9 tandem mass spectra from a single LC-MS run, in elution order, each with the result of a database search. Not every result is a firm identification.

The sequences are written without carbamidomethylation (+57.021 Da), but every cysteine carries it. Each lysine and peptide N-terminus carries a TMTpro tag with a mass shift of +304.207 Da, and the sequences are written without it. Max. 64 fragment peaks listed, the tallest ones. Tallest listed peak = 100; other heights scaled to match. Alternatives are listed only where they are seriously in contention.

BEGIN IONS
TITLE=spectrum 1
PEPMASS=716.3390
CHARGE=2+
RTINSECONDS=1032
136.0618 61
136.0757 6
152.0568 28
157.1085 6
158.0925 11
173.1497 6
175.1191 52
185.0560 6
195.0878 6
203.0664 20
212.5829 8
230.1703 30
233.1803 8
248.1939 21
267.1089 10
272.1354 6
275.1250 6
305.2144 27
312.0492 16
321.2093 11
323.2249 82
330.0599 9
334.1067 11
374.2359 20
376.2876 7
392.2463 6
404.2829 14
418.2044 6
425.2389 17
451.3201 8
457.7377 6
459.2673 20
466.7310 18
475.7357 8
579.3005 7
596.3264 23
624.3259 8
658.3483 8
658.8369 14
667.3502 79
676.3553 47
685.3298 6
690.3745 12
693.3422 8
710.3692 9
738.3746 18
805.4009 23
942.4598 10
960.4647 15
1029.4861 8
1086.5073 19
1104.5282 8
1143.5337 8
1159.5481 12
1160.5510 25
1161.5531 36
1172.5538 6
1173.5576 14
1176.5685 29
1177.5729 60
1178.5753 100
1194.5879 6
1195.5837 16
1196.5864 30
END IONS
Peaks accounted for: 175.1191 -> y1+ | 459.2673 -> y4+ | 596.3264 -> y5+ | 710.3692 -> y6+ | 960.4647 -> y8+ | 157.1085 -> y1-H2O+ | 158.0925 -> y1-NH3+ | 272.1354 -> y2-NH3+ | 579.3005 -> y5-NH3+ | 693.3422 -> y6-NH3+ | 942.4598 -> y8-H2O+ | 624.3259 -> b3-H3PO4+ | 738.3746 -> b4-H3PO4+ | 466.7310 -> b6-H3PO4++ | 667.3502 -> parent-H3PO4++ | 136.0757 -> imm. Y | 305.2144 -> whole tag
Candidate peptides:
  S[+79.9663]SYNHGLNR: 0.85
  SS[+79.9663]YNHGLNR: 0.15
The site of the modification is ambiguous.
Modifications: phosphorylation on S1
Elemental formula: C51[13C]7H92N17[15N]2O21P
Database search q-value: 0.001
From protein: Myc target protein 1 (Myct1, Q8R411)
Precursor neutral mass: 1430.663 Da

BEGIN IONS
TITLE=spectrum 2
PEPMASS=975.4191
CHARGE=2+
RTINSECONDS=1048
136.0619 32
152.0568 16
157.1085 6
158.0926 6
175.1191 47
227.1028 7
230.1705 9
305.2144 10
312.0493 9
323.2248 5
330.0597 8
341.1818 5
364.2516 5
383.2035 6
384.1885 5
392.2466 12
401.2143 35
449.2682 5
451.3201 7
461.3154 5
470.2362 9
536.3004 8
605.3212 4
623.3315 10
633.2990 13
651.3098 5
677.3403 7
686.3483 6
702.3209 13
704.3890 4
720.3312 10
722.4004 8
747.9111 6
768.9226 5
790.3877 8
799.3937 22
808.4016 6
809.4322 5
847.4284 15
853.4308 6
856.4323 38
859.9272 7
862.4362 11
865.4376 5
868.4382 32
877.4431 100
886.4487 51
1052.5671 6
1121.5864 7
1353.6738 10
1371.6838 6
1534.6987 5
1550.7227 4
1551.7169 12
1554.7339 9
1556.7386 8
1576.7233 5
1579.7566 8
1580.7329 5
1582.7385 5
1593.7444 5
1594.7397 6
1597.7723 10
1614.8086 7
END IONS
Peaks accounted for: 175.1191 -> y1+ | 401.2143 -> y3+ | 392.2466 -> b1+ | 449.2682 -> b2+ | 536.3004 -> b3+ | 623.3315 -> b4+ | 722.4004 -> b5+ | 809.4322 -> b6+ | 1052.5671 -> b8+ | 157.1085 -> y1-H2O+ | 158.0926 -> y1-NH3+ | 383.2035 -> y3-H2O+ | 384.1885 -> y3-NH3+ | 470.2362 -> y4-H3PO4+ | 633.2990 -> y5-H3PO4+ | 605.3212 -> b4-H2O+ | 704.3890 -> b5-H2O+ | 1121.5864 -> b9-H3PO4+ | 364.2516 -> a1+ | 305.2144 -> whole tag
Candidate peptides:
  SGSSVSSRS[+79.9663]YS[+79.9663]PER: 0.50
  SGSSVSS[+79.9663]RSYS[+79.9663]PER: 0.40
  SGSSVS[+79.9663]SRSYS[+79.9663]PER: 0.05
The site of the modification is ambiguous.
From protein: Periphilin-1 (Pphln1, Q8K2H1)
Precursor neutral mass: 1948.824 Da

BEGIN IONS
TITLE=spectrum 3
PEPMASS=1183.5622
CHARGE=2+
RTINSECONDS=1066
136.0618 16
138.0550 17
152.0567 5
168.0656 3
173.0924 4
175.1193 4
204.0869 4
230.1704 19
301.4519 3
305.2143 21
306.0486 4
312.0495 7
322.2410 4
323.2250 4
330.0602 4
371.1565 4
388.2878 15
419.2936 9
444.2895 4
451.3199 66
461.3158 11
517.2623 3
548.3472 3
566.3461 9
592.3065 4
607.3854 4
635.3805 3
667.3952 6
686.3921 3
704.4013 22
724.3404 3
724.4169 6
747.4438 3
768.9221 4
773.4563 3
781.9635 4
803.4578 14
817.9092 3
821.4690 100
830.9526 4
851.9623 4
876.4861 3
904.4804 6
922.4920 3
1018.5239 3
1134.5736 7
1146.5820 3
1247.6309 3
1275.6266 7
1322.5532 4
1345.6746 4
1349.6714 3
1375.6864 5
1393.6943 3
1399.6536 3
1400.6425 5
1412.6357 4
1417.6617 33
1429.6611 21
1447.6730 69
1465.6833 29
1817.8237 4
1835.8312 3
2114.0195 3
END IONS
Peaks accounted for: 451.3199 -> y1+ | 566.3461 -> y2+ | 667.3952 -> y3+ | 724.4169 -> y4+ | 821.4690 -> y5+ | 461.3158 -> b1+ | 548.3472 -> b2+ | 635.3805 -> b3+ | 803.4578 -> y5-H2O+ | 704.4013 -> b4-H3PO4+ | 904.4804 -> b6-H3PO4+ | 1018.5239 -> b7-H3PO4+ | 1146.5820 -> b8-H3PO4+ | 1275.6266 -> b9-H3PO4+ | 1447.6730 -> b11-H3PO4+ | 724.3404 -> b11-H3PO4++ | 1817.8237 -> b15-H3PO4+ | 607.3854 -> a3+ | 1134.5736 -> parent-H3PO4++ | 371.1565 -> int DPGT | 305.2143 -> whole tag
Candidate peptides:
  RSSS[+79.9663]AENQEGDPGTDK: 0.95
Modifications: phosphorylation on S4
Elemental formula: C80[13C]14H155N24[15N]4O40P
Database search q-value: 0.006
From protein: Histone-lysine N-methyltransferase NSD2 (Nsd2, Q8BVE8)
Precursor neutral mass: 2365.110 Da

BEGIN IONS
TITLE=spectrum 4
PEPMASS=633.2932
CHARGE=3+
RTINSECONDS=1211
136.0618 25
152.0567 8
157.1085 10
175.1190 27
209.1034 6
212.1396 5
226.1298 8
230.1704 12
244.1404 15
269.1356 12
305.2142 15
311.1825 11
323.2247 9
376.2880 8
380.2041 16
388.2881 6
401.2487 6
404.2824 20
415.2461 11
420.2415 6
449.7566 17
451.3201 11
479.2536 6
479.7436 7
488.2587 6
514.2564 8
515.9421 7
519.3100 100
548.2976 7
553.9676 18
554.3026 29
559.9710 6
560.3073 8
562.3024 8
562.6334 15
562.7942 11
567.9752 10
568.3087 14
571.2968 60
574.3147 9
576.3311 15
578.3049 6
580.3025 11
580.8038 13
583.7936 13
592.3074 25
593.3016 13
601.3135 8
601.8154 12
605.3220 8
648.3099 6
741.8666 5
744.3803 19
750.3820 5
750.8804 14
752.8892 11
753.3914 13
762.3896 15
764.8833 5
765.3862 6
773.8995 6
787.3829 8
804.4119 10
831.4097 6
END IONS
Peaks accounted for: 175.1190 -> y1+ | 404.2824 -> b1+ | 519.3100 -> b2+ | 576.3311 -> b3+ | 415.2461 -> b5++ | 157.1085 -> y1-H2O+ | 244.1404 -> y2-H3PO4+ | 804.4119 -> y7-H3PO4+ | 449.7566 -> b6-H3PO4++ | 376.2880 -> a1+ | 311.1825 -> int GPR | 305.2142 -> whole tag
Candidate peptides:
  VDGPRS[+79.9663]PSYGRS[+79.9663]R: 0.85
  VDGPRS[+79.9663]PS[+79.9663]YGRSR: 0.05
The site of the modification is ambiguous.
Modifications: phosphorylation on S6 and phosphorylation on S12
Elemental formula: C67[13C]7H123N23[15N]2O29P2
From protein: Serine/arginine-rich splicing factor 1 (Srsf1, Q6PDM2)
Precursor neutral mass: 1896.858 Da

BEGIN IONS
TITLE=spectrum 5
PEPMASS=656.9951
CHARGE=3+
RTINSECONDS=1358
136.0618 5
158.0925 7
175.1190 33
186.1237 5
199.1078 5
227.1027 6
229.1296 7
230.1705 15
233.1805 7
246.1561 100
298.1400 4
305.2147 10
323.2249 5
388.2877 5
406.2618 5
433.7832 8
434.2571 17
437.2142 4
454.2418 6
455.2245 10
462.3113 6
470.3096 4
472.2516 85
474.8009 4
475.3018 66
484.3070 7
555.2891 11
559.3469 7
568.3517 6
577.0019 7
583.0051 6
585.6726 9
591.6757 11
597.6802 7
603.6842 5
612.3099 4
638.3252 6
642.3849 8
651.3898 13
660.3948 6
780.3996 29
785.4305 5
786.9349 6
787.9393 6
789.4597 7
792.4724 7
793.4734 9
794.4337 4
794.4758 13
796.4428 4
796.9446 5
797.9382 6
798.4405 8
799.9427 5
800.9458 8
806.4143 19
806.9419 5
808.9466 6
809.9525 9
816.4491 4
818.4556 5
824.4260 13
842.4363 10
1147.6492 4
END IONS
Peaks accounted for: 175.1190 -> y1+ | 246.1561 -> y2+ | 472.2516 -> y4+ | 434.2571 -> b1+ | 433.7832 -> b2++ | 158.0925 -> y1-NH3+ | 229.1296 -> y2-NH3+ | 454.2418 -> y4-H2O+ | 455.2245 -> y4-NH3+ | 555.2891 -> y5-H3PO4+ | 824.4260 -> y8-H3PO4+ | 475.3018 -> b3-H3PO4++ | 559.3469 -> b5-H3PO4++ | 406.2618 -> a1+ | 199.1078 -> int PE-CO | 227.1027 -> int PE | 298.1400 -> int PEA | 305.2147 -> whole tag
Candidate peptides:
  EKT[+79.9663]PATT[+79.9663]PEAR: 0.95
  EKT[+79.9663]PAT[+79.9663]TPEAR: 0.05
The site of the modification is ambiguous.
Modifications: phosphorylation on T3 and phosphorylation on T7
Elemental formula: C66[13C]14H137N17[15N]4O31P2
From protein: THO complex subunit 2 (Thoc2, B1AZI6)
Precursor neutral mass: 1967.963 Da

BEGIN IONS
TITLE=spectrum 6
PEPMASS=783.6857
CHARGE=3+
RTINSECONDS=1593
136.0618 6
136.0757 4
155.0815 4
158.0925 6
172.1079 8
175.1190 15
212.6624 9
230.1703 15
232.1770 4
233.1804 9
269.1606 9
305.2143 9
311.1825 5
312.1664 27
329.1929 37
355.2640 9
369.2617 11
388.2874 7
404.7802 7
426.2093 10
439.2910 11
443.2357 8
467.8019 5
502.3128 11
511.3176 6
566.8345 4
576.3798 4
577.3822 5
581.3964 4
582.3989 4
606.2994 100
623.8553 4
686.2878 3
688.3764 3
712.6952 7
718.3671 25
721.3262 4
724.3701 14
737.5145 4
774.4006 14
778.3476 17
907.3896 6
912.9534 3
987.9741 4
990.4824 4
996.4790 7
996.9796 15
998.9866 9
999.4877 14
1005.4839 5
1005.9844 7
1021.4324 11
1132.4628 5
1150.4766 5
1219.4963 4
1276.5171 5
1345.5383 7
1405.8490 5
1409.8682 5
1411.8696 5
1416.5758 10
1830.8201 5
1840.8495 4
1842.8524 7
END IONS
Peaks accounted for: 175.1190 -> y1+ | 329.1929 -> y3+ | 443.2357 -> y4+ | 606.2994 -> y5+ | 721.3262 -> y6+ | 778.3476 -> y7+ | 907.3896 -> y8+ | 1021.4324 -> y9+ | 1150.4766 -> y10+ | 737.5145 -> b1+ | 369.2617 -> b1++ | 404.7802 -> b2++ | 158.0925 -> y1-NH3+ | 311.1825 -> y3-H2O+ | 312.1664 -> y3-NH3+ | 426.2093 -> y4-NH3+ | 1132.4628 -> y10-H2O+ | 1219.4963 -> y11-H3PO4+ | 1276.5171 -> y12-H3PO4+ | 439.2910 -> b3-H3PO4++ | 467.8019 -> b4-H3PO4++ | 155.0815 -> int PG | 136.0757 -> imm. Y | 305.2143 -> whole tag
Candidate peptides:
  KAS[+79.9663]GS[+79.9663]ENEGDYNPGR: 0.99
Modifications: phosphorylation on S3 and phosphorylation on S5
Elemental formula: C79[13C]14H149N23[15N]4O39P2
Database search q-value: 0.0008
From protein: DNA topoisomerase 2-beta (Top2b, Q64511)
Precursor neutral mass: 2348.035 Da

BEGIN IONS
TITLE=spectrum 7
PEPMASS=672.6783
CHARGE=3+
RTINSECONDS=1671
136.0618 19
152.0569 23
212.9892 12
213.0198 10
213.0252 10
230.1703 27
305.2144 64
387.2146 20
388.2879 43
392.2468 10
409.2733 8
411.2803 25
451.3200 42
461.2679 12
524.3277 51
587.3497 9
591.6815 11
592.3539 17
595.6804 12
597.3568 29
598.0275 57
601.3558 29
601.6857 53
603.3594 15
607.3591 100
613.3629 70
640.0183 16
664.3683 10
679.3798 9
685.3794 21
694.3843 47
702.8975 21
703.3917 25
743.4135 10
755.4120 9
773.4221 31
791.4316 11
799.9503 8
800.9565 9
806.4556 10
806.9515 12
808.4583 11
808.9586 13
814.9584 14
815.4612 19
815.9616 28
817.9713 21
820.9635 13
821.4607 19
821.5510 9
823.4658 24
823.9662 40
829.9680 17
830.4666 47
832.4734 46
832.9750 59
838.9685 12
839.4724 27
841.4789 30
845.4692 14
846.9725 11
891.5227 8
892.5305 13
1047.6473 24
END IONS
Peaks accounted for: 451.3200 -> y1+ | 821.5510 -> y4+ | 411.2803 -> y4++ | 1047.6473 -> y6+ | 524.3277 -> y6++ | 392.2468 -> b1+ | 461.2679 -> b2-H3PO4+ | 640.0183 -> parent-H3PO4+++ | 305.2144 -> whole tag
Candidate peptides:
  SS[+79.9663]RSS[+79.9663]PELTRK: 0.60
  SSRS[+79.9663]S[+79.9663]PELTRK: 0.15
  SS[+79.9663]RS[+79.9663]SPELTRK: 0.10
The site of the modification is ambiguous.
From protein: Serine/arginine repetitive matrix protein 2 (Srrm2, Q8BTI8)
Precursor neutral mass: 2015.013 Da

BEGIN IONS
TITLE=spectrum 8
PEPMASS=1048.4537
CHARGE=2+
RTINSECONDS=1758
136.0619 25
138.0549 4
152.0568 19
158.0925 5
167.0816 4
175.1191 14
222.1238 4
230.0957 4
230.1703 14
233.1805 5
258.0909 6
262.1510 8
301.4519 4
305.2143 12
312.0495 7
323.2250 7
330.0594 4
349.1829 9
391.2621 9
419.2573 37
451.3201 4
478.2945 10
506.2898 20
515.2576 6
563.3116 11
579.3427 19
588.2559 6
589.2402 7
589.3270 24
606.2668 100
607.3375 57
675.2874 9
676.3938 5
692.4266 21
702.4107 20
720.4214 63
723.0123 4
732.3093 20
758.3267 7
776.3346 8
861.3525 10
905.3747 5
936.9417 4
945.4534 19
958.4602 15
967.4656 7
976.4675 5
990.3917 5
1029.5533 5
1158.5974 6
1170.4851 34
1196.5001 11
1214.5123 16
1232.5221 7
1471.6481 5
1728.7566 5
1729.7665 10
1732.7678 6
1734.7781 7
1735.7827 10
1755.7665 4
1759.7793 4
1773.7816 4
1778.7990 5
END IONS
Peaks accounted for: 175.1191 -> y1+ | 262.1510 -> y2+ | 349.1829 -> y3+ | 606.2668 -> y5+ | 419.2573 -> b1+ | 506.2898 -> b2+ | 607.3375 -> b3+ | 720.4214 -> b4+ | 158.0925 -> y1-NH3+ | 588.2559 -> y5-H2O+ | 589.2402 -> y5-NH3+ | 675.2874 -> y6-H3PO4+ | 776.3346 -> y7-H3PO4+ | 905.3747 -> y8-H3PO4+ | 589.3270 -> b3-H2O+ | 702.4107 -> b4-H2O+ | 1029.5533 -> b7-CH4SO+ | 1158.5974 -> b8-CH4SO+ | 391.2621 -> a1+ | 478.2945 -> a2+ | 579.3427 -> a3+ | 692.4266 -> a4+ | 230.0957 -> int PC-CO | 258.0909 -> int PC | 305.2143 -> whole tag
Candidate peptides:
  NSTLPM[+15.9949]EETS[+79.9663]PCSSR: 0.98
Modifications: oxidation on M6 and phosphorylation on S10
Elemental formula: C74[13C]7H136N21[15N]2O35PS2
From protein: Histone-lysine N-methyltransferase SETD2 (Setd2, E9Q5F9)
Precursor neutral mass: 2094.893 Da

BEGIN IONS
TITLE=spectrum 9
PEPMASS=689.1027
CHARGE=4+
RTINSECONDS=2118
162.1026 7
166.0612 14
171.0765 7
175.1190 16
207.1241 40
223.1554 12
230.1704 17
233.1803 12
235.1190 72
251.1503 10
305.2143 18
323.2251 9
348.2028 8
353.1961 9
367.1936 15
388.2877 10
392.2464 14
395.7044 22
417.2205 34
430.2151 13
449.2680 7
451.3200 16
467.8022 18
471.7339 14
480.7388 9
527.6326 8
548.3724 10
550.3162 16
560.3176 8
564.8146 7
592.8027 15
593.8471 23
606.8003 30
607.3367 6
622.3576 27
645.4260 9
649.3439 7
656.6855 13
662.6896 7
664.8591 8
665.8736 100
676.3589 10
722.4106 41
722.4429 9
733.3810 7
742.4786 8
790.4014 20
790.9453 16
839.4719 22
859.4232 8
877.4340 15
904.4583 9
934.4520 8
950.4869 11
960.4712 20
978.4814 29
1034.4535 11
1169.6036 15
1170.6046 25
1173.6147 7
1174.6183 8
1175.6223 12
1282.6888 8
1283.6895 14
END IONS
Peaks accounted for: 451.3200 -> y1+ | 722.4429 -> y4+ | 593.8471 -> y9++ | 622.3576 -> y10++ | 665.8736 -> y11++ | 722.4106 -> y12++ | 790.9453 -> y13++ | 527.6326 -> y13+++ | 839.4719 -> y14++ | 392.2464 -> b1+ | 449.2680 -> b2+ | 550.3162 -> b3+ | 607.3367 -> b4+ | 676.3589 -> b5-H3PO4+ | 733.3810 -> b6-H3PO4+ | 790.4014 -> b7-H3PO4+ | 877.4340 -> b8-H3PO4+ | 978.4814 -> b9-H3PO4+ | 606.8003 -> b11-H3PO4++ | 348.2028 -> int PHI | 305.2143 -> whole tag
Candidate peptides:
  SGTGS[+79.9663]GGSTPHISGPGPGRPSSK: 0.95
Modifications: phosphorylation on S5
Elemental formula: C100[13C]14H188N31[15N]4O41P
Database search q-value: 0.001
From protein: BCL11 transcription factor A (Bcl11a, Q9QYE3)
Precursor neutral mass: 2752.382 Da

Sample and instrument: Taxon: Mus musculus. Cells were lysed, digested, desalted and labelled with TMT16, then pooled. The pool was separated by high-pH HPLC into 40 fractions concatenated to 20. Phosphopeptides were enriched with TiO2 and analysed on a Q Exactive HF. Sample details: run type: fraction series; material: leukemia cells from xenograft; health: CRLF2-rearranged Ph-like B-cell acute lymphoblastic leukemia; treatment: ruxolitinib in vivo; extract: TiO2 phosphopeptide enrichment; mixed channels: ruxolitinib 0, 3, 7, 28, 56 days in two xenograft models; fraction: 14. Cleaved with trypsin. Instrument: Q Exactive HF, HCD.